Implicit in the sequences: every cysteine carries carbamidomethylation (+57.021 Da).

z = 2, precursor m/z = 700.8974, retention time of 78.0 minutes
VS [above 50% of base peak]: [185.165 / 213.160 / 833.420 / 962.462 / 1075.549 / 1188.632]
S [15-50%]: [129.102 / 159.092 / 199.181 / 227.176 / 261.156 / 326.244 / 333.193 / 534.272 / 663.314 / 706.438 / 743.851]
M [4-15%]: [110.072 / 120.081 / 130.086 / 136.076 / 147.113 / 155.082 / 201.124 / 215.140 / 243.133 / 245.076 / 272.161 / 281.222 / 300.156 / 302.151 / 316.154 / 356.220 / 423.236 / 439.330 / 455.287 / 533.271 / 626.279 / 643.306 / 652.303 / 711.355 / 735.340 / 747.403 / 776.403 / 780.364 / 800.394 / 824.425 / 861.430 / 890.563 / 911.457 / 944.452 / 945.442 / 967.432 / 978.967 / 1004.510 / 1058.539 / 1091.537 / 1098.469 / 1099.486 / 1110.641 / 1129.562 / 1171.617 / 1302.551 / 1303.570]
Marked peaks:
ion	m/z
y1+	147.113
y2+	261.156
y4+	534.272
y5+	663.314
y6+	776.403
y7+	833.420
y8+	962.462
y9+	1075.549
y10+	1188.632
b2+	213.160
b3+	326.244
b4+	439.330
y1-H2O+	129.102
y1-NH3+	130.086
y8-H2O+	944.452
y8-NH3+	945.442
a2+	185.165
LL-CO internal	199.181
LE-CO internal	215.140
LL internal	227.176
LE internal	243.133
LEG internal	300.156
LLE internal	356.220
VLLE internal	455.287
Top hit: LVLLEGLECINK
ID confidence: 0.99
Modified residues: only the fixed ones
Elemental formula: C62H109N15O19S
Calculated mass: 1399.7745 Da
Mass error: +4.1 ppm
Taxon: Mus musculus
Neutral mass: 1399.780 Da

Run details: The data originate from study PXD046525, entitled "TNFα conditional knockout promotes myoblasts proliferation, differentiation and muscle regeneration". Source organism: Mus musculus. Sample conditions: material: primary myoblasts; genotype: floxed control (Tnf flox); time: 2 days differentiation; extract: nuclear protein fraction. Protein cleavage by trypsin. MS instrument: Orbitrap Exploris 480 | fragmentation: HCD.